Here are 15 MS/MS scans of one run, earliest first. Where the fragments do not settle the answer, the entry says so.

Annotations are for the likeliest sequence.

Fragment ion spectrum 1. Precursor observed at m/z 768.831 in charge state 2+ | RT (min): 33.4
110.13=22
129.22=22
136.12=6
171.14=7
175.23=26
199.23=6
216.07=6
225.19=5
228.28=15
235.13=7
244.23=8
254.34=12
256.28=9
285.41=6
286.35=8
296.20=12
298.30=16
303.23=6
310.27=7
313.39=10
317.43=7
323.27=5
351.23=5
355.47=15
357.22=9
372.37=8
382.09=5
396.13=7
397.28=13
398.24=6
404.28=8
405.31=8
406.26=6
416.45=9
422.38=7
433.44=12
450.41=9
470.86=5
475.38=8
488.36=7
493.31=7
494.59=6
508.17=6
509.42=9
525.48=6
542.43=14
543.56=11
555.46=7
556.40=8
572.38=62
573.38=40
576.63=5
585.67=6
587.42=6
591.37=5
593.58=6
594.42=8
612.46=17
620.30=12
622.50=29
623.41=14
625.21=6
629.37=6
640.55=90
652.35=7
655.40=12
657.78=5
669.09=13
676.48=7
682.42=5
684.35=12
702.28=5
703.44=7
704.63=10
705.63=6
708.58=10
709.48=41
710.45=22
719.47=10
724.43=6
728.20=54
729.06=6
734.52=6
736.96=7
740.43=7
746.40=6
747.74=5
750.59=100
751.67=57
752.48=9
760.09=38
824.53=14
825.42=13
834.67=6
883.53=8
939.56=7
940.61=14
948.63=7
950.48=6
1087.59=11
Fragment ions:
175.23  y1 +R
317.43  y3 +AA
404.28  y4 +S
475.38  y5 +A
572.38  y6 +P
709.48  y7 +H
355.47  y7++
824.53  y8 +D
939.56  y9 +D
704.63  y13++
216.07  b2 +QS
303.23  b3 +S
450.41  b4 +M[+15.9949]
228.28  y2-H2O
555.46  y6-NH3
199.23  b2-NH3
422.38  a4
684.35  a6
110.13  H immonium
710.45  y7 isotope
Top candidate: QSSM[+15.9949]FDDHPASAAR with an M+1 precursor
Assignment confidence: 99%

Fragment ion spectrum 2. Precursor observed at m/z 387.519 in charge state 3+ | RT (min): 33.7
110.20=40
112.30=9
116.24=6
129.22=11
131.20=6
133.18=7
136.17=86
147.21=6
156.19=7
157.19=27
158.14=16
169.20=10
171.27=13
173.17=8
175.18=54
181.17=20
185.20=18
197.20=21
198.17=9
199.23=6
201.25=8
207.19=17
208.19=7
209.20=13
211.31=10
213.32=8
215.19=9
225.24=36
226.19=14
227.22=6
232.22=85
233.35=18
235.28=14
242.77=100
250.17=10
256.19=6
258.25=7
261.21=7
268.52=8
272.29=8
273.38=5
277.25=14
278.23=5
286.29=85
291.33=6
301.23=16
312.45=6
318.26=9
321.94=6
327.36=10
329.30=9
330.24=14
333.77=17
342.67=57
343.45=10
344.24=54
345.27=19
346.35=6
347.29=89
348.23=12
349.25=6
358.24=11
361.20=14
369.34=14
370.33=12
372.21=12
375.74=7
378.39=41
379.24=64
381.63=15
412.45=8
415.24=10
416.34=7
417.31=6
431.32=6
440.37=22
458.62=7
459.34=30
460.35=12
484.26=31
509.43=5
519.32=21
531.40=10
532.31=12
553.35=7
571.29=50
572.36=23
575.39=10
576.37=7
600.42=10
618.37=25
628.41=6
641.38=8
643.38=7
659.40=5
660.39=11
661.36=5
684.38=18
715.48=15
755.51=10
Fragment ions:
175.18  y1 +R
232.22  y2 +G
347.29  y3 +N[+0.9840]
484.26  y4 +H
242.77  y4++
571.29  y5 +S
286.29  y5++
684.38  y6 +L
342.67  y6++
378.39  y7++ +A
157.19  y1-H2O
215.19  a2 or y2-NH3
110.20  H immonium
136.17  Y immonium
Top candidate: QNYALSHN[+0.9840]GR
Assignment confidence: 98%

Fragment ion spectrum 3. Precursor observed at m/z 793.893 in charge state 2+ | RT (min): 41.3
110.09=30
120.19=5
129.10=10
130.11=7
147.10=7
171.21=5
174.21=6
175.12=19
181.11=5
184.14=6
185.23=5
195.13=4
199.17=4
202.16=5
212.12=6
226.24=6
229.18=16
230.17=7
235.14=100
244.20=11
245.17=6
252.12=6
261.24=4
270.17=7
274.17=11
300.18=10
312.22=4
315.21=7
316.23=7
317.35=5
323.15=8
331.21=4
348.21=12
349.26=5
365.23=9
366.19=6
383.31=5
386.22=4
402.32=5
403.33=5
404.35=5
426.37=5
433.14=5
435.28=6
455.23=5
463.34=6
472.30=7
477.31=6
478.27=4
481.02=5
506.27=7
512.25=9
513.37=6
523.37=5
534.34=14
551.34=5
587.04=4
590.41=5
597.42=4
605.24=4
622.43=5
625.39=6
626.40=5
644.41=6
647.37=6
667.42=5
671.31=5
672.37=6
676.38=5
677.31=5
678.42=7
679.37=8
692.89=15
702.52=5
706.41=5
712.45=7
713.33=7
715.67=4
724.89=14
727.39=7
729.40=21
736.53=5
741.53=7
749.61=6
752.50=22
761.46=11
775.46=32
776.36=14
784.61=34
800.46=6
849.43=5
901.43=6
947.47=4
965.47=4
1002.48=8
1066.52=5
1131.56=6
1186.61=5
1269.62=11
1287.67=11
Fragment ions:
175.12  y1 +R
727.39  y5
965.47  y7 +TH
1066.52  y8 +T
724.89  y12++
235.14  b2 +HP
947.47  y7-H2O
784.61  prec-H2O++
Top candidate: HPTALTTHEM[+15.9949]LYR with an M+1 precursor
Assignment confidence: 95%

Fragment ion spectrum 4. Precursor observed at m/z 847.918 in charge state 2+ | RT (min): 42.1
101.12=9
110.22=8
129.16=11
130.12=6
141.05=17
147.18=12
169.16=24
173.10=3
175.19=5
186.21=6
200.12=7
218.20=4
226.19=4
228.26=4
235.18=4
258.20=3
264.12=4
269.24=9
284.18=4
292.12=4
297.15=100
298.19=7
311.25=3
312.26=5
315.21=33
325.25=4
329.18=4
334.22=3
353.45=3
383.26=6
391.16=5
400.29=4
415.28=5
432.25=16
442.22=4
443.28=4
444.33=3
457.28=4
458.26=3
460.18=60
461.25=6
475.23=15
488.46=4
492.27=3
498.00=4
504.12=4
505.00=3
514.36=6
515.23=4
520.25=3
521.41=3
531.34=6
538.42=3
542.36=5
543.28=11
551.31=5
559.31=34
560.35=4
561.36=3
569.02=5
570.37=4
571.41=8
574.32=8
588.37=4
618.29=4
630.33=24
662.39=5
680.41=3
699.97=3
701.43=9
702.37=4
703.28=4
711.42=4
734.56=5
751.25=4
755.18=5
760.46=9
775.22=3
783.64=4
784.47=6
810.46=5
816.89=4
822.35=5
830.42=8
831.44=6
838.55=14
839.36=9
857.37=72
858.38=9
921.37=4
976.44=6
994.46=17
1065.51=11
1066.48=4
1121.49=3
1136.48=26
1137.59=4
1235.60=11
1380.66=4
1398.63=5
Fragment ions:
147.18  y1 +K
218.20  y2 +A
315.21  y3 +P
475.23  y4 +C[+57.0215]
574.32  y5 +V
760.46  y7 +GE
857.37  y8 +P
994.46  y9 +H
1065.51  y10 +A
1136.48  y11 +A
1235.60  y12 +V
618.29  y12++
1398.63  y13 +Y
169.16  b2 +[+26.0157]-AA
297.15  b3 +Q
460.18  b4 +Y
559.31  b5 +V
630.33  b6 +A
701.43  b7 +A
838.55  b8 +H
1121.49  b11 +PGE
129.16  y1-H2O
200.12  y2-H2O
457.28  y4-H2O
976.44  y9-H2O
442.22  b4-H2O
542.36  b5-NH3
141.05  a2
269.24  a3
432.25  a4
531.34  a5
810.46  a8
110.22  H immonium
461.25  b4 isotope
560.35  b5 isotope
702.37  b7 isotope
839.36  b8 isotope
858.38  y8 isotope
1066.48  y10 isotope
1137.59  y11 isotope
Top candidate: [+26.0157]-AAQYVAAHPGEVC[+57.0215]PAK
Assignment confidence: 90%

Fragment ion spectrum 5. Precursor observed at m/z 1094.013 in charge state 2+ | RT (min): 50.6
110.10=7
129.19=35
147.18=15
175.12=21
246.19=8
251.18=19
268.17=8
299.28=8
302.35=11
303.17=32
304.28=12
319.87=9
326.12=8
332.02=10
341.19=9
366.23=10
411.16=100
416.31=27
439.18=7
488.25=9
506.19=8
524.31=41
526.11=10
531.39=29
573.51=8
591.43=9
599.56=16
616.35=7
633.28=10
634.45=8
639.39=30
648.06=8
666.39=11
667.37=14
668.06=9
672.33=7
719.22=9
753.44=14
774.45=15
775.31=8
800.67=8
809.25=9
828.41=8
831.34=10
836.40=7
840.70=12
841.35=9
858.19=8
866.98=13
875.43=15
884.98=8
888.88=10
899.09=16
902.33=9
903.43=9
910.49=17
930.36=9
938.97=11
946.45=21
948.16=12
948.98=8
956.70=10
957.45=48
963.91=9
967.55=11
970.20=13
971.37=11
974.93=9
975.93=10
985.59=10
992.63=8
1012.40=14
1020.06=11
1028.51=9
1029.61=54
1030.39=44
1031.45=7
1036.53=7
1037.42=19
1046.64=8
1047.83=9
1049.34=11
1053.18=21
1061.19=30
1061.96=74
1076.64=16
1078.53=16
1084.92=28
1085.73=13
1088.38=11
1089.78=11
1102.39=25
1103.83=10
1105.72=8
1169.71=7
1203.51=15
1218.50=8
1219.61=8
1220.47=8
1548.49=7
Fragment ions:
175.12  y1 +R
416.31  y3 +KL
531.39  y4 +D
774.45  y6 +QD
875.43  y7 +T
946.45  y8 +A
1203.51  y11 +TGV
957.45  y17++
411.16  b3 +IC[+57.0215]H
524.31  b4 +L
639.39  b5 +N[+0.9840]
753.44  b6 +N
506.19  b4-H2O
246.19  a2
1028.51  y9-NH3 or y18-H2O++
1084.92  prec-H2O++
110.10  H immonium
775.31  y6 isotope
Top candidate: IC[+57.0215]HLN[+0.9840]NC[+57.0215]ATGVATQDDKLR
Assignment confidence: 80%
Alternatives: IC[+57.0215]HLNN[+0.9840]C[+57.0215]ATGVATQDDKLR, 20%
Too few site-determining ions to place the modification firmly.

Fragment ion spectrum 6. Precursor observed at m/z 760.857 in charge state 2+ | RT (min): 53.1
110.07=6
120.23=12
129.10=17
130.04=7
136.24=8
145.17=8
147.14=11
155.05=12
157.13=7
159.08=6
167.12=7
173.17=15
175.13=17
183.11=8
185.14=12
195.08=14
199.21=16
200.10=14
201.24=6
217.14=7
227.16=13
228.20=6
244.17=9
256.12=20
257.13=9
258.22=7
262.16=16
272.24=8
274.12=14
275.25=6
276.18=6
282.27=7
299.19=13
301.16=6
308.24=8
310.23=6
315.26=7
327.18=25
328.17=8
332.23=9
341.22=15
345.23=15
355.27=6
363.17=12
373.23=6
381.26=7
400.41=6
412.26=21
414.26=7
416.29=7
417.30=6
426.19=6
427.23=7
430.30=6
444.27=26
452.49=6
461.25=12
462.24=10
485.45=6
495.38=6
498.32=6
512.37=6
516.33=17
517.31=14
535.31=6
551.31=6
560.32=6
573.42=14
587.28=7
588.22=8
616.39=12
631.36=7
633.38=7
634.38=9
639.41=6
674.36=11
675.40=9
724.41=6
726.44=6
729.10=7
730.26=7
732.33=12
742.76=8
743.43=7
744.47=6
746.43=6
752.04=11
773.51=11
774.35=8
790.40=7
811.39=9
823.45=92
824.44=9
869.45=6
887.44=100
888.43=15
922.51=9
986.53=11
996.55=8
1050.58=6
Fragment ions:
175.13  y1 +R
417.30  y3 +IE
790.40  y6 +PEM[+15.9949]
887.44  y7 +P
444.27  y7++
986.53  y8 +V
732.33  y12++
173.17  b2 +GD
274.12  b3 +T
345.23  b4 +A
535.31  b5 +W[+3.9949]
634.38  b6 +V
157.13  y1-H2O
869.45  y7-H2O
155.05  b2-H2O
256.12  b3-H2O
327.18  b4-H2O
145.17  a2
752.04  prec-H2O++
888.43  y7 isotope
Top candidate: GDTAW[+3.9949]VPPEM[+15.9949]IER
Assignment confidence: 90%

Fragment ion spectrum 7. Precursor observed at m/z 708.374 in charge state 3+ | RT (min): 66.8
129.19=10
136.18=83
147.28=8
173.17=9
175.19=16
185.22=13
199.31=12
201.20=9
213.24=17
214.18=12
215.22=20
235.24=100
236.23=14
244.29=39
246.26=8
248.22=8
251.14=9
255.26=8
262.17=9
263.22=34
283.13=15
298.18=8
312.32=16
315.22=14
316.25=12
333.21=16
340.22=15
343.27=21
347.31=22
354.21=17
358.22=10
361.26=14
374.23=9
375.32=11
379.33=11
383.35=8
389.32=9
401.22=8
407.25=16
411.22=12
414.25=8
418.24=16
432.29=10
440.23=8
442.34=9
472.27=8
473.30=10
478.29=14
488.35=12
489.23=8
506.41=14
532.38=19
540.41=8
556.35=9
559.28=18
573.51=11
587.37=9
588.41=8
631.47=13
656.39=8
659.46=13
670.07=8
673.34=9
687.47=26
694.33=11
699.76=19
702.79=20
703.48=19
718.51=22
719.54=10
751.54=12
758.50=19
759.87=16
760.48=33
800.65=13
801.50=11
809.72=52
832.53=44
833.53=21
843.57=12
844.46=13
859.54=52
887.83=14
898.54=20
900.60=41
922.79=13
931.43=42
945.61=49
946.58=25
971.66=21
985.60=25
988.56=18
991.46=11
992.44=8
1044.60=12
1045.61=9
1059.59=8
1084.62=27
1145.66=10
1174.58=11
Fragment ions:
175.19  y1 +R
246.26  y2 +A
347.31  y3 +T
532.38  y4 +K[+57.0215]
631.47  y5 +V
718.51  y6 +S
832.53  y7 +N
945.61  y8 +L
1044.60  y9 +V
1145.66  y10 +T
573.51  y10++
659.46  y12++ +GD
440.23  y12+++
759.87  y14++ +NS
809.72  y15++ +V
887.83  y17++ +GV
931.43  y18++ +S
263.22  b2 +VY
407.25  b4 +SG
506.41  b5 +V
488.35  b5-H2O
587.37  b6-H2O
235.24  a2
478.29  a5
540.41  b11++ or y15+++
136.18  Y immonium
719.54  y6 isotope
833.53  y7 isotope
946.58  y8 isotope
1045.61  y9 isotope
Top candidate: VYSGVVNSGDTVLNSVK[+57.0215]TAR
Assignment confidence: 90%

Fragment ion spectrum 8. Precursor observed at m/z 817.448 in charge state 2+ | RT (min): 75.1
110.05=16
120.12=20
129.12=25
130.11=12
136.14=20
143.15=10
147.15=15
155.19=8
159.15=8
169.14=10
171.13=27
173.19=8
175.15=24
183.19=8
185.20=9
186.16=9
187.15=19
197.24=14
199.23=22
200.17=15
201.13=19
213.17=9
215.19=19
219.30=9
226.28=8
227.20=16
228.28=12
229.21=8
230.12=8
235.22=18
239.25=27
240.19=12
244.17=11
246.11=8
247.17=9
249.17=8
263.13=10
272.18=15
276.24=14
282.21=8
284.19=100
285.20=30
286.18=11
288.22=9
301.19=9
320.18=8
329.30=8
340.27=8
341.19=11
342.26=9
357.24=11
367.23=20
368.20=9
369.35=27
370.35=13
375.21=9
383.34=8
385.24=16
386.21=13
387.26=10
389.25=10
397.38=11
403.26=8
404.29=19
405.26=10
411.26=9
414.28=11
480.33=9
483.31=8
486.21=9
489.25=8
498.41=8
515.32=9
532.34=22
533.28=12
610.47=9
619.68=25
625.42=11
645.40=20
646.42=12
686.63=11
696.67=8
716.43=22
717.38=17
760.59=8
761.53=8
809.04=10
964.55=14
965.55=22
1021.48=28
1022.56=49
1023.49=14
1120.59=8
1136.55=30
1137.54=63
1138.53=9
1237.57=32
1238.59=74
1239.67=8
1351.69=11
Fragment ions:
175.15  y1 +R
276.24  y2 +T
404.29  y3 +Q
532.34  y4 +Q
645.40  y5 +L
716.43  y6 +A
964.55  y8 +FT
1021.48  y9 +G
1136.55  y10 +N[+0.9840]
1237.57  y11 +T
171.13  b2 +IG
284.19  b3 +I
397.38  b4 +I
498.41  b5 +T
515.32  y4-NH3
480.33  b5-H2O
143.15  a2
369.35  a4
120.12  F immonium
Top candidate: IGIITN[+0.9840]GFTALQQTR
Assignment confidence: 85%
Alternatives: IGIITNGFTALQ[+0.9840]QTR, 10%
Too few site-determining ions to place the modification firmly.

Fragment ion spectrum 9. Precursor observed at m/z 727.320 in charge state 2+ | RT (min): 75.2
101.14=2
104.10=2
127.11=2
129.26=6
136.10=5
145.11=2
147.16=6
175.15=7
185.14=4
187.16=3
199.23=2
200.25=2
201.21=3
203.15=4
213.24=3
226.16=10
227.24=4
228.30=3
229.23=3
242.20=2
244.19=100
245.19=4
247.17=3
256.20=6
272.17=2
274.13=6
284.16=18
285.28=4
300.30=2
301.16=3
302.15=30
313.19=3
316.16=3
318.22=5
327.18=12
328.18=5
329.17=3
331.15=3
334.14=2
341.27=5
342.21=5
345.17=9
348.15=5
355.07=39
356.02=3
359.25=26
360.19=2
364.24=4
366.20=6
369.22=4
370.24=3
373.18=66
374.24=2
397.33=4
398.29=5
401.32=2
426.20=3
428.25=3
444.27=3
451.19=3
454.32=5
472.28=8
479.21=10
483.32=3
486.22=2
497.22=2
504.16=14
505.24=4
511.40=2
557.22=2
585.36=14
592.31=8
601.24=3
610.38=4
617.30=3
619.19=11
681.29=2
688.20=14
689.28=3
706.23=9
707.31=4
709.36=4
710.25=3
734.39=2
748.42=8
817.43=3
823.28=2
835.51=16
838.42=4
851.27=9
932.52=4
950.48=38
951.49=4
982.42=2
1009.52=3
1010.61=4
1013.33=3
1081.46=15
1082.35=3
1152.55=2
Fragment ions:
147.16  y1 +K
244.19  y2 +P
359.25  y3 +D
472.28  y4 +I
585.36  y5 +L
748.42  y6 +Y
835.51  y7 +S
950.48  y8 +D
1081.46  y9 +M
1152.55  y10 +A
302.15  b3 +C[+39.9949]GT
373.18  b4 +A
504.16  b5 +M
619.19  b6 +D
706.23  b7 +S
982.42  b9 +YL
226.16  y2-H2O
342.21  y3-NH3
817.43  y7-H2O
932.52  y8-H2O
284.16  b3-H2O
355.07  b4-H2O
486.22  b5-H2O
601.24  b6-H2O
688.20  b7-H2O
851.27  b8-H2O
274.13  a3
345.17  a4
104.10  M immonium
136.10  Y immonium
356.02  b4-H2O isotope
360.19  y3 isotope
374.24  b4 isotope
505.24  b5 isotope
689.28  b7-H2O isotope
707.31  b7 isotope
951.49  y8 isotope
1082.35  y9 isotope
Top candidate: C[+39.9949]GTAMDSYLIDPK
Assignment confidence: 70%

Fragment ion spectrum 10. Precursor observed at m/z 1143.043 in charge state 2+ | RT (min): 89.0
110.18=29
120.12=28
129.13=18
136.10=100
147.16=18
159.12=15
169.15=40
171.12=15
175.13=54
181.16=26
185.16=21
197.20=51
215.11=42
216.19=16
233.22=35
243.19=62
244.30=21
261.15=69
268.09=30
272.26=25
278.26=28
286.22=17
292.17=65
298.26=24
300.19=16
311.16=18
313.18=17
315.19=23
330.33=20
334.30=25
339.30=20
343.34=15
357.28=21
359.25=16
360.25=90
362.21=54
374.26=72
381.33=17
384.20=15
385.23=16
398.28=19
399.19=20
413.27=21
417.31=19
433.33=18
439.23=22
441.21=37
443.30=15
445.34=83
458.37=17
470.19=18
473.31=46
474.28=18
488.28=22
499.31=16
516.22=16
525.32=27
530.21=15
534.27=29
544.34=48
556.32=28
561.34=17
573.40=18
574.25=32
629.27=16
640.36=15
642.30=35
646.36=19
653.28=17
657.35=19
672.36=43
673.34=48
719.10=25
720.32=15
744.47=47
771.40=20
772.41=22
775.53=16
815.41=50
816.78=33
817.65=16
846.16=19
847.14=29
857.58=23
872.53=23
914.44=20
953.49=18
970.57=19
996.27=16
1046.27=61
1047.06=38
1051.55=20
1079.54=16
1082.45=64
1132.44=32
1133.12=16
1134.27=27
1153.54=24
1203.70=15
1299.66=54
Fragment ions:
147.16  y1 +K
278.26  y2 +M
441.21  y3 +Y
556.32  y4 +D
657.35  y5 +T
815.41  y7 +AS
914.44  y8 +V
1082.45  y10 +PA
1153.54  y11 +A
197.20  b2 +VP
360.25  b3 +Y
473.31  b4 +I
544.34  b5 +A
673.34  b6 +Q[+0.9840]
772.41  b7 +V
1132.44  b10 +MND
1203.70  b11 +A
129.13  y1-H2O
169.15  a2
445.34  a4
744.47  y6 or a7
1134.27  prec-H2O++
136.10  Y immonium
474.28  b4 isotope
Top candidate: VPYIAQ[+0.9840]VMNDAPAVASTDYMK
Assignment confidence: 55%
Alternatives: VPYIAQVMN[+0.9840]DAPAVASTDYMK, 45%
Too few site-determining ions to place the modification firmly.

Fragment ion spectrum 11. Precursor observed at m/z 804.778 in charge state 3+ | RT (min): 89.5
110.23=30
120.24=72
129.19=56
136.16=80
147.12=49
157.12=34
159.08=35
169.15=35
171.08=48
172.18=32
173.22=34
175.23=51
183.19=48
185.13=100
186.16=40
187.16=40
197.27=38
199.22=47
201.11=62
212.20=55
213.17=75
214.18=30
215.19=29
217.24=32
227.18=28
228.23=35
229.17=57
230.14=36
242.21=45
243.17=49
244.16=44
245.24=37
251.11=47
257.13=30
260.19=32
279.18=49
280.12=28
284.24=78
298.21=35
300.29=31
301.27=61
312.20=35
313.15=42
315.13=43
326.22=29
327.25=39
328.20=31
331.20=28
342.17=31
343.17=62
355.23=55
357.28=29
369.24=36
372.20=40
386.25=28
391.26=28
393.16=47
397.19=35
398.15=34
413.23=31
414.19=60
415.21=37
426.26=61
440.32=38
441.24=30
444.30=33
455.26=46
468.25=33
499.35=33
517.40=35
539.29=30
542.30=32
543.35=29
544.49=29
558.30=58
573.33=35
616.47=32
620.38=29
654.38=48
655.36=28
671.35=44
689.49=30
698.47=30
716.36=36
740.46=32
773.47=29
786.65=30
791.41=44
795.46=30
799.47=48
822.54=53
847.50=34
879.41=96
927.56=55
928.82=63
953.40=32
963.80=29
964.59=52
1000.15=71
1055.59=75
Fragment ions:
147.12  y1 +K
260.19  y2 +L
517.40  y4 +QE
654.38  y5 +H
791.41  y6 +H
822.54  y13++
928.82  y15++ +VI
229.17  b2 +ID
343.17  b3 +N
414.19  b4 +A
773.47  y6-H2O
326.22  b3-NH3
201.11  a2
315.13  a3
386.25  a4
879.41  b16++ or y14++
110.23  H immonium
159.08  W immonium
Top candidate: IDNAAAVIALQWLQLHHQELK with an M+1 precursor
Assignment confidence: 99%

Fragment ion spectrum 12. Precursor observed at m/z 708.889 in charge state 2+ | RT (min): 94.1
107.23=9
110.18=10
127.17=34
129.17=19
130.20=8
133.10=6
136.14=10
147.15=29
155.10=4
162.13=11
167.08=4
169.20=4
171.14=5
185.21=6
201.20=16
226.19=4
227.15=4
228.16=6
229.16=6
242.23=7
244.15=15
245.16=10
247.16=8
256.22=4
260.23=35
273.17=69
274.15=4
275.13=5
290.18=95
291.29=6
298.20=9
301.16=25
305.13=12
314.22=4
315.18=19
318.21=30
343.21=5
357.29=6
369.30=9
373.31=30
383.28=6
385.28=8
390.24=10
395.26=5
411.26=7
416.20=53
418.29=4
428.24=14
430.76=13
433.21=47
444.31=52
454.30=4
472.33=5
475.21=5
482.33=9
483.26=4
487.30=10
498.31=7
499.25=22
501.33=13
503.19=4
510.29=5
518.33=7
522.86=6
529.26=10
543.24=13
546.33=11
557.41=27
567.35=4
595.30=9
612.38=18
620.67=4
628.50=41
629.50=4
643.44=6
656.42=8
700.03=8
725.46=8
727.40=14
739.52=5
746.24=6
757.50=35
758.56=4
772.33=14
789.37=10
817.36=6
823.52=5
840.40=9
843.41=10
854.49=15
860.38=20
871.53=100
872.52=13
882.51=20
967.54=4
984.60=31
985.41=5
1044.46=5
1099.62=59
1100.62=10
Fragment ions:
147.15  y1 +K
260.23  y2 +L
373.31  y3 +L
444.31  y4 +A
557.41  y5 +I
628.50  y6 +A
757.50  y7 +E
871.53  y8 +N
984.60  y9 +I
1099.62  y10 +D
155.10  b1 +[+26.0157]-Q
318.21  b2 +Y
433.21  b3 +D
546.33  b4 +I
789.37  b6 +NE
860.38  b7 +A
1044.46  b9 +IA
129.17  y1-H2O
242.23  y2-H2O
739.52  y7-H2O
854.49  y8-NH3
967.54  y9-NH3
301.16  b2-NH3
416.20  b3-NH3
529.26  b4-NH3
772.33  b6-NH3
843.41  b7-NH3
127.17  a1
290.18  a2
518.33  a4
700.03  prec-H2O++
136.14  Y immonium
629.50  y6 isotope
758.56  y7 isotope
872.52  y8 isotope
985.41  y9 isotope
1100.62  y10 isotope
Top candidate: [+26.0157]-QYDINEAIALLK
Assignment confidence: 90%

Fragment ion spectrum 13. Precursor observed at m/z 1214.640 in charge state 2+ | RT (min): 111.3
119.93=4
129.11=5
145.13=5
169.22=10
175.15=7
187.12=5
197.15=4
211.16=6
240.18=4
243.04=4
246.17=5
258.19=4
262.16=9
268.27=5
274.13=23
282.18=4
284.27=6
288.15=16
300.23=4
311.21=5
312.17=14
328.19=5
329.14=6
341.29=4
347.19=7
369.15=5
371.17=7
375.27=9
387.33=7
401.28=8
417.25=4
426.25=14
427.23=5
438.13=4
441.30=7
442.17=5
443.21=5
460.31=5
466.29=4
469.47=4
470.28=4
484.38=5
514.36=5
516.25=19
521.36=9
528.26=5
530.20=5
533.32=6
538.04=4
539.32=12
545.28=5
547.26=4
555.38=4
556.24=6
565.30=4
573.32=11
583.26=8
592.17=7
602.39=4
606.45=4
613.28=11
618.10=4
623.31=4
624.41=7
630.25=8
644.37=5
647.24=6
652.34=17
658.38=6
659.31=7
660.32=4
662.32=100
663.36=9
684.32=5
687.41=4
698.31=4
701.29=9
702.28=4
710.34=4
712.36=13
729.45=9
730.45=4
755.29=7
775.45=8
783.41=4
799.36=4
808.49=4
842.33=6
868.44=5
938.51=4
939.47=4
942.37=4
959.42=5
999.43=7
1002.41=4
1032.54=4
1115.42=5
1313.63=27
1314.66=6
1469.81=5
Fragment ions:
262.16  y2 +DK
375.27  y3 +I
662.32  y5 +PW[+3.9949]
775.45  y6 +I
1032.54  y9 +GSL
1313.63  y12 +PLA
1469.81  y14 +GV
145.13  b2 +SG
274.13  b3 +E
387.33  b4 +L
484.38  b5 +P
583.26  b6 +V
698.31  b7 +D
959.42  b9 +NF
129.11  y1-H2O
547.26  y4-H2O
644.37  y5-H2O
369.15  b4-H2O
466.29  b5-H2O
942.37  b9-NH3
999.43  b10-NH3
246.17  a3
555.38  a6
663.36  y5 isotope
1314.66  y12 isotope
Top candidate: SGELPVDNFGVPLAGSLIPW[+3.9949]IDK
Assignment confidence: 90%

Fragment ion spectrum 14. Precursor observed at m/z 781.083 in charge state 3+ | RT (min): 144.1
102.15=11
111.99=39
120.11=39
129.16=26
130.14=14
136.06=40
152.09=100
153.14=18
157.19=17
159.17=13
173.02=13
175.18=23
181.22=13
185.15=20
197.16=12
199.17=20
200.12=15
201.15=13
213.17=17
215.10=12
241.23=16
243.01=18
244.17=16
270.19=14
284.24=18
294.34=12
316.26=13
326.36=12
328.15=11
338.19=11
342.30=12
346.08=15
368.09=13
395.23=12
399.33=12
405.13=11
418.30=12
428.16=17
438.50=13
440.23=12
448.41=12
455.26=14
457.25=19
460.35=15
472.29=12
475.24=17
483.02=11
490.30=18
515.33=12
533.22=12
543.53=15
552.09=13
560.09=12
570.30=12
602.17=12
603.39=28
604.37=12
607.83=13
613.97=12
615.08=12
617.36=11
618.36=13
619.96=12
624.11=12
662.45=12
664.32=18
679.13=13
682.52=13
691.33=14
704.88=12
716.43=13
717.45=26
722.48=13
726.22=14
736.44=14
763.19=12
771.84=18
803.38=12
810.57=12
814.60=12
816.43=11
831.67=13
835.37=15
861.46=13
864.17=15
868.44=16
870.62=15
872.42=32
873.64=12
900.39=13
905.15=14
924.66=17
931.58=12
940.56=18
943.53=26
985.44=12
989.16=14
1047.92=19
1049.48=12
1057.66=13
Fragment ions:
175.18  y1 +R
490.30  y4 +SLD
603.39  y5 +I
716.43  y6 +L
872.42  y8 +GV
943.53  y9 +A
615.08  y12++ +ATL
924.66  y18++
989.16  y19++ +E
157.19  y1-H2O
472.29  y4-H2O or y9++
604.37  y5 isotope
Top candidate: ESM[+15.9949]EIIQAHGATLAGVLISLDR with an M+1 precursor
Assignment confidence: 20%
Alternatives: QQ[+0.9840]GEVYRQLLQTPAPMQKPK, 15%; QQGEVYRQ[+0.9840]LLQTPAPMQKPK, 10%; QQGEVYRQLLQ[+0.9840]TPAPMQKPK, 10%

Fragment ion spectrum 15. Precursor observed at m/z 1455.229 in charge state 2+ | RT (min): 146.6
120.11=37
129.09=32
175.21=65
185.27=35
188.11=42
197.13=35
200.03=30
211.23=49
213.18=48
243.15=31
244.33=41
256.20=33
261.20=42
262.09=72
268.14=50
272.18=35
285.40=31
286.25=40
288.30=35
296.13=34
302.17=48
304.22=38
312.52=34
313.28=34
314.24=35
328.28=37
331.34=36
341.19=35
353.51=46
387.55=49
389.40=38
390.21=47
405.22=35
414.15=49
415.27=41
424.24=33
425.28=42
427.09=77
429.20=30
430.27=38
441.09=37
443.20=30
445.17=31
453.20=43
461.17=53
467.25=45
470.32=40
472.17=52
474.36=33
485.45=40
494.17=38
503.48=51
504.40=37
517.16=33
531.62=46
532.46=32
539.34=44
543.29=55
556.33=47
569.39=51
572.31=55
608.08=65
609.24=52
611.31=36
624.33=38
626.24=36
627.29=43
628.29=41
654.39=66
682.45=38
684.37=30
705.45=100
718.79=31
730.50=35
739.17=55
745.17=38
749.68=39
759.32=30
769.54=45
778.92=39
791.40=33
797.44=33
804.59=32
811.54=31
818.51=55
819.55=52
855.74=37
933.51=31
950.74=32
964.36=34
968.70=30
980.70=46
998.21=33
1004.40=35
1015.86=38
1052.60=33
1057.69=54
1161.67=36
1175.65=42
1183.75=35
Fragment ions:
175.21  y1 +R
461.17  y4 +AQS
705.45  y6 +PF
818.51  y7 +L
933.51  y8 +D
1004.40  y9 +A
443.20  y4-H2O
262.09  y2 or b2
390.21  y3 or b3
Top candidate: FNQLATEVENTVVLC[+57.0215]VSADLPFAQSR with an M+1 precursor
Assignment confidence: 80%

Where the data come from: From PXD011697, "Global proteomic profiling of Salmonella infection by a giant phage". Conditions of this sample: organism: Salmonella enterica serovar Typhimurium; material: cells; medium: M9CA medium with glucose. Protein cleavage by trypsin. Recorded on Orbitrap Fusion Lumos. Fragment masses are of low resolution, good to about 0.5 m/z.